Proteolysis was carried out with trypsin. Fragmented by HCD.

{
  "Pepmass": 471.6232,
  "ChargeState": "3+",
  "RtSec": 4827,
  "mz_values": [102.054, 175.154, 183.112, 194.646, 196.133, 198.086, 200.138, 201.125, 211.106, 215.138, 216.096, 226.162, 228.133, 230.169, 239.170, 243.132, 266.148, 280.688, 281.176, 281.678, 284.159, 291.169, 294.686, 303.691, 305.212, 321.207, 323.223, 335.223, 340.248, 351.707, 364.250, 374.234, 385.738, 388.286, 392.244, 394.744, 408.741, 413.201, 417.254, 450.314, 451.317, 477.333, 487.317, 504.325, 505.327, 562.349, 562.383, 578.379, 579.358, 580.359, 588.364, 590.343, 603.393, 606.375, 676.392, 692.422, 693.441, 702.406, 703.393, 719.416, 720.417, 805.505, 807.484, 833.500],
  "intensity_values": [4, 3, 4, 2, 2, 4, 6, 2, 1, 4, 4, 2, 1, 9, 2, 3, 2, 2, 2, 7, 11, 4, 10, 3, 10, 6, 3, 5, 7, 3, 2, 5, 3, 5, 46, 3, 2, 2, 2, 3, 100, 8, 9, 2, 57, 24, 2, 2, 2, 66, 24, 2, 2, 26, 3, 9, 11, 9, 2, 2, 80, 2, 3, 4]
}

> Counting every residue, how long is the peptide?
It contains 7 residues.

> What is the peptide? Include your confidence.
[+304.2071]-SITNLEK[+304.2071]
Posterior probability: 98%
Other contenders: none

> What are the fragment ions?
102.054 = imm. E, 198.086 = internal TN-H2O, 200.138 = internal NL-CO, 215.138 = internal IT, 216.096 = internal TN, 226.162 = y1++, 228.133 = internal NL, 243.132 = internal LE, 281.678 = y2-H2O++, 305.212 = cleaved tag, 364.250 = a1, 392.244 = b1, 451.317 = y1, 477.333 = a2, 487.317 = b2-H2O, 505.327 = b2, 562.349 = y2-H2O, 578.379 = a3, 580.359 = y2, 588.364 = b3-H2O, 606.375 = b3, 692.422 = a4, 693.441 = y3, 702.406 = b4-H2O, 703.393 = b4-NH3, 720.417 = b4, 805.505 = a5, 807.484 = y4, 833.500 = b5

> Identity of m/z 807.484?
Assignment for m/z 807.484: y4, i.e. the last 4 residues (NLEK), charge 1+.

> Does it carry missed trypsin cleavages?
Count: 0.

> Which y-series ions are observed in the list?
y1, y2, y3 and y4.